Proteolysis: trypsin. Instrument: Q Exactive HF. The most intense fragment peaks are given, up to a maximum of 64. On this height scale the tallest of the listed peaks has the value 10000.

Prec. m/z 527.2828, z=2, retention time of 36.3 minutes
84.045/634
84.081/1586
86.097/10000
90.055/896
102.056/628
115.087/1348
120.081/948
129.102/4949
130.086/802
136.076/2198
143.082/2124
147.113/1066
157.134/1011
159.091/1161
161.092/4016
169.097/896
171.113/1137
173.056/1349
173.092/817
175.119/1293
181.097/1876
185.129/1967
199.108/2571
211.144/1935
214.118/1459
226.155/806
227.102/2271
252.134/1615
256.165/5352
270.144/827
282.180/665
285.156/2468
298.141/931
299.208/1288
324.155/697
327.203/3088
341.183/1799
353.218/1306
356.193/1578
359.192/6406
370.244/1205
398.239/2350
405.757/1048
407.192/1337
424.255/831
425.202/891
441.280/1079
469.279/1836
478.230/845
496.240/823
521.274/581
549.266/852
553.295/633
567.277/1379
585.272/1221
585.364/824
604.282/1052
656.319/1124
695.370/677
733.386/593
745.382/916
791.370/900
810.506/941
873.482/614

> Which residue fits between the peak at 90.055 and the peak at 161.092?
Gap of 71.037 observed, consistent with residue mass 71.037 for alanine (A).

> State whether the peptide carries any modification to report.
Nope.

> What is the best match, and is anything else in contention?
AALAAAPEPTAA, probability 99%

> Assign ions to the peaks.
mz,ion
90.055,y1
161.092,y2
359.192,y4
656.319,y7
143.082,b2
256.165,b3
327.203,b4
398.239,b5
469.279,b6
695.370,b8
341.183,y4-H2O
567.277,y6-H2O
115.087,a2
299.208,a4
370.244,a5
441.280,a6
157.134,internal AL-CO
169.097,internal AP
171.113,internal PT-CO
173.092,internal TA
181.097,internal PT-H2O
185.129,internal AL
199.108,internal PT
214.118,internal AAA
227.102,internal PE
252.134,internal PTA-H2O
270.144,internal PTA
298.141,internal APE
324.155,internal PEP
425.202,internal PEPT
496.240,internal PEPTA
84.045,imm E-H2O
86.097,imm L/I
102.056,imm E

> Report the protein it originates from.
Large ribosomal subunit protein bL20 (rplT, Q0RFA0), residues 115 to 126.

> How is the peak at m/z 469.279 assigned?
For m/z 469.279, the assignment is b6: the first 6 residues (AALAAA), charge 1+.

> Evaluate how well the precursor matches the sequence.
Using the theoretical m/z of 527.2824, one obtains an error of +0.8 ppm.

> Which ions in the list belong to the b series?
b2, b3, b4, b5, b6 and b8.